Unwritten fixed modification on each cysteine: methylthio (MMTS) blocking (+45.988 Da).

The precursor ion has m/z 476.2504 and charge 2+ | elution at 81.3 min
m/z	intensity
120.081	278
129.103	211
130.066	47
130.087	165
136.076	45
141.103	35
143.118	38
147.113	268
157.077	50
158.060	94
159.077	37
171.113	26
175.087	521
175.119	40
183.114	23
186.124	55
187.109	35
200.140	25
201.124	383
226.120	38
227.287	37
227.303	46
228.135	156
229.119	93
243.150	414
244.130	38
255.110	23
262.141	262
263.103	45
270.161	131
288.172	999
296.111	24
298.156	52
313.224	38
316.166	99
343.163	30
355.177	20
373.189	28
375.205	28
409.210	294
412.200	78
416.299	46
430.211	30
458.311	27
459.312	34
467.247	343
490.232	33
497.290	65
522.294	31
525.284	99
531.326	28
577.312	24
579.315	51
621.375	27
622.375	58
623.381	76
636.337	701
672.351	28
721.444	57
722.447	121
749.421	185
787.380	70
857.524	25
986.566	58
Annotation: a2 = 288.172, y6 = 636.337, a1 = 175.087, precursor-H2O++ = 467.247, y3 = 409.210, imm(F) = 120.081, y1 = 147.113, y2 = 262.141, y1-H2O = 129.103, y7 = 749.421, y1-NH3 = 130.087, internal LGG = 228.135, b5-H2O = 525.284, b2 = 316.166, b4-H2O = 412.200, b7-H2O = 787.380, b2-H2O = 298.156, y5 = 579.315, internal FD = 263.103, internal LG-CO = 143.118, y2-H2O = 244.130, y4 = 522.294, b4 = 430.211, b6-H2O = 672.351, b3 = 373.189, internal GGIF = 375.205, internal LG = 171.113, b3-H2O = 355.177
Sequence: W(+15.99)LGGIFDK (90%)
PTMs: oxidation on W1 | Chemical formula: C46H66N10O12 | Theoretical neutral mass: 950.4862 Da | Intensity explained: 68% | Cleavages seen: 7 of 7 | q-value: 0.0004 | Neutral mass: 950.486 Da | Residues whose order the peaks leave open: none

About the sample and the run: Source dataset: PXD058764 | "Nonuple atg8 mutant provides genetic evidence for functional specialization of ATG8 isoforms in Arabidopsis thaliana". The analysed material came from Arabidopsis thaliana. Sample details: strain: Col-0; material: seedlings, 7-day-old; extract: streptavidin pull-down of biotinylated proteins, on-bead trypsin digest. The digesting enzyme was trypsin. MS/MS on Orbitrap Exploris 480, fragmentation by HCD.